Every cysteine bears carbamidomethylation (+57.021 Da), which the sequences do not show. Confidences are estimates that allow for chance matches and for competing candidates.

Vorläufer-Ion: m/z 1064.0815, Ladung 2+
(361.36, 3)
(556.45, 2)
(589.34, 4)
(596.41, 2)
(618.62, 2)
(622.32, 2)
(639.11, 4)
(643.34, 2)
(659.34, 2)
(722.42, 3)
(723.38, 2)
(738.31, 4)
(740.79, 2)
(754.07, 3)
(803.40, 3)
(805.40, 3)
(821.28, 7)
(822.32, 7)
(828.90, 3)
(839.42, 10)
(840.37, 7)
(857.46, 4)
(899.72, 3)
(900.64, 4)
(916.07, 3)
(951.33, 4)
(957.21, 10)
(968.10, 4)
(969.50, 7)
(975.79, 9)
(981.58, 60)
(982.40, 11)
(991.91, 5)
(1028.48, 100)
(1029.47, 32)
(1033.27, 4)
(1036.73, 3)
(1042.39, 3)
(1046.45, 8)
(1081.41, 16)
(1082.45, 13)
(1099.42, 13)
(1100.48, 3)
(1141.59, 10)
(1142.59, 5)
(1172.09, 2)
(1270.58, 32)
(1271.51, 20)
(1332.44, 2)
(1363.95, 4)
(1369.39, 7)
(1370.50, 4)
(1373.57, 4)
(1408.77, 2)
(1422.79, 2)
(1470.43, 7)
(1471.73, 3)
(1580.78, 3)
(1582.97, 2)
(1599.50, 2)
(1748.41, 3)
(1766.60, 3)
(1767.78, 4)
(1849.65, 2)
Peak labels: nothing assigned
Ranked matches: not identified

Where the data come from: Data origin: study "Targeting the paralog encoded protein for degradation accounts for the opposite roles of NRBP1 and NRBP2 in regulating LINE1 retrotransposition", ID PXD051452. Taxonomy: Homo sapiens. The sample: strain: MCF-7; material: cells; extract: immunoprecipitate, in-gel trypsin digest. Proteins were digested with trypsin. Fragment m/z values are accurate only to about 0.5.